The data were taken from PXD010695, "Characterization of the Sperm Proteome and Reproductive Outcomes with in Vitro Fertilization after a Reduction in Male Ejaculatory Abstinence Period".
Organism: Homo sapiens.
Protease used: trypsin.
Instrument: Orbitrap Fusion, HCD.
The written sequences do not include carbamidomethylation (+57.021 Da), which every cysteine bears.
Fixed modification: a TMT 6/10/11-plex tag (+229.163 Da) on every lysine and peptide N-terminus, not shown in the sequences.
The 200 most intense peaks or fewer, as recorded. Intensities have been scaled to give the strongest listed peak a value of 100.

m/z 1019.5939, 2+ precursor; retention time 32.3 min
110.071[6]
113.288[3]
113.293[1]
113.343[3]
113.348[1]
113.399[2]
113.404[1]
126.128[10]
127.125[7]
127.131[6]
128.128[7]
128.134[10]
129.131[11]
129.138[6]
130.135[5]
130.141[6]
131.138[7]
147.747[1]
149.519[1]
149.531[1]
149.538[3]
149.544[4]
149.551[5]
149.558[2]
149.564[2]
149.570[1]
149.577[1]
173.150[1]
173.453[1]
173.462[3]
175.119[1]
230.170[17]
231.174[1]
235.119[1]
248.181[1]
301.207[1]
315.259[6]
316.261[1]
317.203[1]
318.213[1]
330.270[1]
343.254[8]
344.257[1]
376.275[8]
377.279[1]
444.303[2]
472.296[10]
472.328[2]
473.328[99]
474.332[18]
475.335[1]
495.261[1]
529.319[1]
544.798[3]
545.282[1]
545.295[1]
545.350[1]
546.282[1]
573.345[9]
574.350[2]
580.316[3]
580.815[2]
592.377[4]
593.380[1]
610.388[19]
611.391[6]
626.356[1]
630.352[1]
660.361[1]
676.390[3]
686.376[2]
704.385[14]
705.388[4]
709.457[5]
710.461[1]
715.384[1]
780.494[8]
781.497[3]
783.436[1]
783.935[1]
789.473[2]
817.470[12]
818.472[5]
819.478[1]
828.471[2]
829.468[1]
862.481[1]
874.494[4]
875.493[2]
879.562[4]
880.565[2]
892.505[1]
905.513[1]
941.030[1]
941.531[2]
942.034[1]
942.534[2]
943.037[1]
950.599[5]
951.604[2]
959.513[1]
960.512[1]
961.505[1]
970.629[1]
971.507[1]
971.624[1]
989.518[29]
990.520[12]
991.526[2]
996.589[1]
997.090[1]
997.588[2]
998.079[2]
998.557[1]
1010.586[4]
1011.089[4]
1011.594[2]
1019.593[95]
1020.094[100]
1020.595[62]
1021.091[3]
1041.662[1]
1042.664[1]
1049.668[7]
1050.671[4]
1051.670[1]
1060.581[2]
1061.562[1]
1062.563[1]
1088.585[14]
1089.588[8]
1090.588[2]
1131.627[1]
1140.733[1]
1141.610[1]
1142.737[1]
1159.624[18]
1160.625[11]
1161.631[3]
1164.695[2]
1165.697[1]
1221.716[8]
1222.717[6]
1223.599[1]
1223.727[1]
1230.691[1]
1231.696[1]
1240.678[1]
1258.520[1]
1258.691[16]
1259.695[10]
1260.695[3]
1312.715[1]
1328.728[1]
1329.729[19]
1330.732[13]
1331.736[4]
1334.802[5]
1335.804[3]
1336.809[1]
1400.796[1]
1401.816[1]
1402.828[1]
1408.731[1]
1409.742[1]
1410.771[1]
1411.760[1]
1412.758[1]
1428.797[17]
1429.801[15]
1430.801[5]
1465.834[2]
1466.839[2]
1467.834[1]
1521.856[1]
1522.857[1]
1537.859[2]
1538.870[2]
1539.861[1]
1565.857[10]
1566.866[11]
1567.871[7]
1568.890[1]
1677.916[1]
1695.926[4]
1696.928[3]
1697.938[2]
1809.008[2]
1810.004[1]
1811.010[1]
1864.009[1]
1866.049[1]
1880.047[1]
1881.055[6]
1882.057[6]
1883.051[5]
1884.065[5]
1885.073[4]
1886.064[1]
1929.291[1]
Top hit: IETMLGDVAVAVHPK
Reliability: very high
PTMs: only the fixed ones
Chemical formula: C86[13C]8H158N20[15N]2O25S
Theoretical neutral mass: 2037.1698 Da
Mass error: +1.7 ppm
Share of listed intensity explained: 87%
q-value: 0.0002
Neutral mass: 2037.173 Da
Residues whose order the peaks leave open: none
Fragment annotation:
* 376.275 = y(1)
* 473.328 = y(2)
* 610.388 = y(3)
* 709.457 = y(4)
* 780.494 = y(5)
* 879.562 = y(6)
* 950.599 = y(7)
* 1049.668 = y(8)
* 1164.695 = y(9)
* 1221.716 = y(10)
* 1334.802 = y(11)
* 1465.834 = y(12)
* 1695.926 = y(14)
* 343.254 = b(1)
* 472.296 = b(2)
* 573.345 = b(3)
* 704.385 = b(4)
* 817.470 = b(5)
* 874.494 = b(6)
* 989.518 = b(7)
* 1088.585 = b(8)
* 1159.624 = b(9)
* 1258.691 = b(10)
* 1329.729 = b(11)
* 1428.797 = b(12)
* 1565.857 = b(13)
* 783.436 = b(13)^2
* 592.377 = y(3)-H2O
* 1677.916 = y(14)-H2O
* 686.376 = b(4)-H2O
* 971.507 = b(7)-H2O
* 1141.610 = b(9)-H2O
* 1240.678 = b(10)-H2O
* 315.259 = a(1)
* 444.303 = a(2)
* 545.350 = a(3)
* 676.390 = a(4)
* 789.473 = a(5)
* 1131.627 = a(9)
* 1230.691 = a(10)
* 1400.796 = a(12)
* 1537.859 = a(13)
* 1010.586 = precursor-H2O^2
* 1019.593 = precursor^2
* 235.119 = HP internal
* 110.071 = imm H
* 230.170 = tag ion
* 126.128 = reporter
* 127.125 = reporter
* 127.131 = reporter
* 128.128 = reporter
* 128.134 = reporter
* 129.131 = reporter
* 129.138 = reporter
* 130.135 = reporter
* 130.141 = reporter
* 131.138 = reporter
* 231.174 = tag ion+i
* 316.261 = a(1)+i
* 344.257 = b(1)+i
* 377.279 = y(1)+i
* 474.332 = y(2)+i
* 475.335 = y(2)+2i
* 574.350 = b(3)+i
* 593.380 = y(3)-H2O+i
* 611.391 = y(3)+i
* 705.388 = b(4)+i
* 710.461 = y(4)+i
* 781.497 = y(5)+i
* 783.935 = b(13)^2+i
* 818.472 = b(5)+i
* 819.478 = b(5)+2i
* 875.493 = b(6)+i
* 880.565 = y(6)+i
* 951.604 = y(7)+i
* 990.520 = b(7)+i
* 991.526 = b(7)+2i
* 1011.089 = precursor-H2O^2+i
* 1011.594 = precursor-H2O^2+2i
* 1020.094 = precursor^2+i
* 1020.595 = precursor^2+2i
* 1021.091 = precursor^2+3i
* 1050.671 = y(8)+i
* 1051.670 = y(8)+2i
* 1089.588 = b(8)+i
* 1090.588 = b(8)+2i
* 1160.625 = b(9)+i
* 1161.631 = b(9)+2i
* 1165.697 = y(9)+i
* 1222.717 = y(10)+i
* 1223.727 = y(10)+2i
* 1231.696 = a(10)+i
* 1259.695 = b(10)+i
* 1260.695 = b(10)+2i
* 1330.732 = b(11)+i
* 1331.736 = b(11)+2i
* 1335.804 = y(11)+i
* 1336.809 = y(11)+2i
* 1429.801 = b(12)+i
* 1430.801 = b(12)+2i
* 1466.839 = y(12)+i
* 1467.834 = y(12)+2i
* 1538.870 = a(13)+i
* 1539.861 = a(13)+2i
* 1566.866 = b(13)+i
* 1567.871 = b(13)+2i
* 1696.928 = y(14)+i
* 1697.938 = y(14)+2i